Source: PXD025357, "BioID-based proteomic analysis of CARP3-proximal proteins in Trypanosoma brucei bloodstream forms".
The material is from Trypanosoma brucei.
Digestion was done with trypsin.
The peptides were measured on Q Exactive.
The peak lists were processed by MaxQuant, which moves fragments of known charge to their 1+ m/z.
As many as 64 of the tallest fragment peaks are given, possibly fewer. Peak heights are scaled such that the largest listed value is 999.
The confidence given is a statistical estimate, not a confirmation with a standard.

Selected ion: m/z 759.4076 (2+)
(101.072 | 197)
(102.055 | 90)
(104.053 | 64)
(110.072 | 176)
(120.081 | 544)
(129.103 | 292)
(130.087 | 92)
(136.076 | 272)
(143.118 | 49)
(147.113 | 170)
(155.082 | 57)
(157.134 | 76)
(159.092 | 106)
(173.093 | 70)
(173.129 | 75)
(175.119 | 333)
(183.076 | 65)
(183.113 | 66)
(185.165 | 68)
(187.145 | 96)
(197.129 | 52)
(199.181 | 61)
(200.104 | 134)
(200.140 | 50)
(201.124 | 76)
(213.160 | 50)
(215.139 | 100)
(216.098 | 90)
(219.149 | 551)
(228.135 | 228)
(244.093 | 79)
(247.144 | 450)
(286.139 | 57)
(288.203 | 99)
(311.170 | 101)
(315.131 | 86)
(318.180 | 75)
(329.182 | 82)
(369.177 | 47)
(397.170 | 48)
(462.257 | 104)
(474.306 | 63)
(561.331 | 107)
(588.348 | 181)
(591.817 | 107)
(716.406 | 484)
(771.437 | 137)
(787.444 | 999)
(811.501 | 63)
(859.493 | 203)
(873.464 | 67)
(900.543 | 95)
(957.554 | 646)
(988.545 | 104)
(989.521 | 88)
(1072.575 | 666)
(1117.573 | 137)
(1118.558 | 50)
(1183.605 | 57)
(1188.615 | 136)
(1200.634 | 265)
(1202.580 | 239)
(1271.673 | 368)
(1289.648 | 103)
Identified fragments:
y1 +R	175.119
y2 +L	288.203
y4 +SV	474.306
y5 +N	588.348
y6 +Q	716.406
y7 +A	787.444
y9 +GL	957.554
y10 +D	1072.575
y11 +Q	1200.634
y12 +A	1271.673
b2 +VF	247.144
b3 +A	318.180
y11-NH3	1183.605
y11-H2O^2	591.817
a2	219.149
int. VL-CO	185.165
int. AQ	200.104
int. VL	213.160
int. QD-CO	216.098
int. QD	244.093
int. DGL	286.139
int. AQD	315.131
Q immonium	101.072
F immonium	120.081
First choice: VFAQDGLAQNSVLR
Probability correct: 0.99
Calculated mass: 1516.7998 Da | Error: +0.6 ppm | Share of listed intensity explained: 61% | Backbone bonds with an ion: 10 of 13 | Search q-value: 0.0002 | Neutral mass: 1516.801 Da | Order taken from the database: V1-F2, G6-L7, S11-V12